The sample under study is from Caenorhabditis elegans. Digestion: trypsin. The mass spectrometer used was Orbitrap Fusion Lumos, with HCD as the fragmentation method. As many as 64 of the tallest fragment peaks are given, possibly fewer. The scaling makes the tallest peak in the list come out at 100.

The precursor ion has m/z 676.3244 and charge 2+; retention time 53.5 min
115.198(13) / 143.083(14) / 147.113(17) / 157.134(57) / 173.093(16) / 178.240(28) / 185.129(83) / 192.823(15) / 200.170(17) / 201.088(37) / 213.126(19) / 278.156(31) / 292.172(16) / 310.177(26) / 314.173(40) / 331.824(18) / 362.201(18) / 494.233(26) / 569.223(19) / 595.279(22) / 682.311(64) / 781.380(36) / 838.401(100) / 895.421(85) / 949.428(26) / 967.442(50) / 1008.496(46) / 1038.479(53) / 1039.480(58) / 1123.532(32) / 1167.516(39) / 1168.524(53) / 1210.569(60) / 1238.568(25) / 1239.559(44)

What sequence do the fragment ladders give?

A neutral mass of 1350.634 Da follows from the precursor at m/z 676.3244 with charge 2+.

y-ion ladder, read starting at the C-terminus, from H2O plus a proton (19.018):
y1 147.113: +128.095 = K
y2 278.156: +131.043 = M
y4 494.233: +216.077 = a gap that may be D + T, or E + S (this step gives no order)
y5 595.279: +101.046 = T
y6 682.311: +87.032 = S
y7 781.380: +99.069 = V
y8 838.401: +57.021 = G
y9 967.442: +129.041 = E
y10 1038.479: +71.037 = A
y11 1167.516: +129.037 = E
y12 1238.568: +71.052 = A
Remainder from the last y ion to MH+: 113.07 = L/I

b ions in order from the N-terminus, measured from a proton (1.007):
b2 185.129: +184.122 = a gap that may be A + L/I (this step gives no order)
b3 314.173: +129.044 = E

Result: LAEAEGVST[216.077 Da]MK, incomplete where a mass is shown. L stands for leucine or isoleucine, which have the same mass.

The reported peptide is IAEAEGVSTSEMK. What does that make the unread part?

The gap of 216.077 is SE, calculated 216.075.
The peptide's calculated mass is 1350.634 Da.

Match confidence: almost certain
Fragment ions:
147.113	y1
278.156	y2
494.233	y4
595.279	y5
682.311	y6
781.380	y7
838.401	y8
967.442	y9
1038.479	y10
1167.516	y11
1238.568	y12
185.129	b2
314.173	b3
949.428	y9-H2O
157.134	a2
173.093	internal AE-CO
201.088	internal AE
1039.480	y10 iso1
1168.524	y11 iso1